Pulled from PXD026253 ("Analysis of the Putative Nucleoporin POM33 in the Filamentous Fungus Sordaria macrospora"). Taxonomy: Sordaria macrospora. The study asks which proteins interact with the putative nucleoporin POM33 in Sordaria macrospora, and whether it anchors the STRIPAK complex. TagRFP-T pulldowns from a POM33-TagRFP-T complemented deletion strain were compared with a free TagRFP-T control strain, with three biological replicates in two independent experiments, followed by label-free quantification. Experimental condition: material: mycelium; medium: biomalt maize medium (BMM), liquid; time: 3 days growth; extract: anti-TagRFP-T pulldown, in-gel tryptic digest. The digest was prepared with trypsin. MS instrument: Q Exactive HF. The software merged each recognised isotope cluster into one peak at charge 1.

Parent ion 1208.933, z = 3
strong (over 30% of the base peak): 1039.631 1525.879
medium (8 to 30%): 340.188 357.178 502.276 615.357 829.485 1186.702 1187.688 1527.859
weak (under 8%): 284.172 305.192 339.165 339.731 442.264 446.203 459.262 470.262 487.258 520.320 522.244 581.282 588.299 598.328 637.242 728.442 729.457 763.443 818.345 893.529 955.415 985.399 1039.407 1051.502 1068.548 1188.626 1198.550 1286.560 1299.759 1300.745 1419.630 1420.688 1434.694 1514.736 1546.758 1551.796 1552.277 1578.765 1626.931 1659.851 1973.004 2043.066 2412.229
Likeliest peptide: LENLGAGDQGIM[+15.9949]FGYATDETPELFPLTLLFAHK
Estimated confidence: 0.99
Calculated monoisotopic mass: 3623.7858 Da | Matched intensity: 73% | Cleavages seen: 14 of 32 | Protein: S-adenosylmethionine synthase (SMACR_04316, A0A8S8ZY57) | Taxon: Sordaria macrospora | Precursor neutral mass: 3623.777 Da | Residues the ladder does not order: L1-N3, G5-A6, G7-I11, M12-Y15, A16-E19, P21-L23, P25-L26, F30-A31, H32-K33
Assigned peaks: y2 (284.17), b3-H2O (339.17), int(PEL) (340.19), b3 (357.18), a4 (442.26), int(FPLT) (459.26), b4 (470.26), int(PELF) (487.26), y4 (502.28), y9^2 (520.32), b6 (598.33), y5 (615.36), y6 (728.44), y13^2 (763.44), y7 (829.49), y9 (1039.63), b11-NH3 (1051.50), b11 (1068.55), y10 (1186.70), b12-NH3 (1198.55), y13 (1525.88), y14 (1626.93), y18 (2043.07)